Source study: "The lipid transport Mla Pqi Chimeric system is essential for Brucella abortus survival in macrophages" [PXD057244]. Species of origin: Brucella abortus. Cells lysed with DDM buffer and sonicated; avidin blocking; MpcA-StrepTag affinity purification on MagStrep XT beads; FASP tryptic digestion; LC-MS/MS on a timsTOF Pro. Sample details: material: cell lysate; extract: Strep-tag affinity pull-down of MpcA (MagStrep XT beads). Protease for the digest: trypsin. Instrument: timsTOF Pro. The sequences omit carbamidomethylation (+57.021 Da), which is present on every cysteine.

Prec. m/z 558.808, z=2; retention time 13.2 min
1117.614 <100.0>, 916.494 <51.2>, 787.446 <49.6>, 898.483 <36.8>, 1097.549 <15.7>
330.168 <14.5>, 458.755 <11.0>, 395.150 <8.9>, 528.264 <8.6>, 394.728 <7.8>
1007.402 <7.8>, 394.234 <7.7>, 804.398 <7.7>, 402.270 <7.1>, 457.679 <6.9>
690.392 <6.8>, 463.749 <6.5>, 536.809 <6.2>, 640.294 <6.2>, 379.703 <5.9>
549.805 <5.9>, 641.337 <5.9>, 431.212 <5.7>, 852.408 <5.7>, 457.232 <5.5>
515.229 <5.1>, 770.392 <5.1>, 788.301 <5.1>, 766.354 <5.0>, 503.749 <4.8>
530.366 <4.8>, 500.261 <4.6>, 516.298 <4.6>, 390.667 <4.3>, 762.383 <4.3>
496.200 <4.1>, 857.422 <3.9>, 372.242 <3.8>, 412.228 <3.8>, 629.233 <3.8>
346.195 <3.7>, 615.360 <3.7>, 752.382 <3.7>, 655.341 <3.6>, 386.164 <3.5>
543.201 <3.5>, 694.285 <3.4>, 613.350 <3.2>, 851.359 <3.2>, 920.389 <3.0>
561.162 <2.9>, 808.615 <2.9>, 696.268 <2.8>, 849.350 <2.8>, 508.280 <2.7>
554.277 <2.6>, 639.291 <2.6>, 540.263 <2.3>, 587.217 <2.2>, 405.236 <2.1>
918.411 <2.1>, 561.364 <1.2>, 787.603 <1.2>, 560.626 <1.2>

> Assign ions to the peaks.
y(4) 402.270
y(5) +K 530.366
y(6) +C 690.392
y(7) +P 787.446
y(7)(2+) 394.234
y(8) +E 916.494
y(8)(2+) 458.755
y(9)(2+) +V 508.280
b(3) +TVE 330.168
b(8) 857.422
y(8)-H2O 898.483
precursor-H2O(2+) 549.805
int(EPCK) 515.229
int(PCKAA) 528.264

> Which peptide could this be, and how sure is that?
TVEPCKAALK (prob. 99%)

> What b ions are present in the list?
b3 and b8.

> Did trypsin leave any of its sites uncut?
Missed after K6; count 1.